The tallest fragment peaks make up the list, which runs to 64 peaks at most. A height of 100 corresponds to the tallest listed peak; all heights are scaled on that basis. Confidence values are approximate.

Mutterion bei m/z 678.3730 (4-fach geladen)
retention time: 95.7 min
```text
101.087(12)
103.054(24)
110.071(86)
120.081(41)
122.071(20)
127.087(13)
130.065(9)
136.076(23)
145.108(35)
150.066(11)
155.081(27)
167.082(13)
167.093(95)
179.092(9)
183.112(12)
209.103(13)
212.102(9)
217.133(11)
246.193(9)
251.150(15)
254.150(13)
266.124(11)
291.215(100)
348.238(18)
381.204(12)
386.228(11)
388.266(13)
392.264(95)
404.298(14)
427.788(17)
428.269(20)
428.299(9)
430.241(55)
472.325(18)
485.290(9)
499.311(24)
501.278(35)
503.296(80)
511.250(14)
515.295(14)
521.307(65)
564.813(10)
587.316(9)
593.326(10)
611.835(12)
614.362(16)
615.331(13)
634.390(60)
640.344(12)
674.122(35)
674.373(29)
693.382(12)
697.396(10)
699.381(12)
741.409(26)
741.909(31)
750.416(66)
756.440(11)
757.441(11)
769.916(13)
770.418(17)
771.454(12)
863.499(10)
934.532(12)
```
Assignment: [iTRAQ4plex]-LTLYDIAH[Carbamidomethyl]TPGVAADLSHIETK[iTRAQ4plex], very likely
PTMs: an iTRAQ 4-plex tag on the N-terminus, carbamidomethylation on H8 and an iTRAQ 4-plex tag on K22 | Matched intensity: 58% | Backbone bonds with an ion: 12 of 21 | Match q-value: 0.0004 | Source protein: Malate dehydrogenase, mitochondrial (MDH2, P40926) | Position in protein: 53-74 | Species: Homo sapiens | Order not fixed by the main ion series: L1-L3, Y4-D5, P10-V12, A13-S17
Fragment assignments: 291.215 = y1, 392.264 = y2, 521.307 = y3, 634.390 = y4, 771.454 = y5, 386.228 = y5²⁺, 741.409 = y13²⁺, 472.325 = b3, 750.416 = b5, 863.499 = b6, 934.532 = b7, 564.813 = b8²⁺, 615.331 = b9²⁺, 741.909 = b12²⁺, 503.296 = y3-H2O, 674.122 = prec-NH3⁴⁺, 127.087 = int. PG-CO, 155.081 = int. PG, 251.150 = int. HI, 254.150 = int. PGV, 266.124 = int. AH[Carbamidomethyl], 511.250 = int. PGVAAD, 110.071 = immonium H, 136.076 = immonium Y, 145.108 = whole tag, 674.373 = prec-NH3⁴⁺+i

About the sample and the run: The sample originates from Homo sapiens. Sample conditions: material: brain vessel tissue; groups in itraq mix: control and three intracranial aneurysm subgroups (pooled). For digestion, trypsin was used. Fragmentation by HCD; spectra measured on LTQ Orbitrap.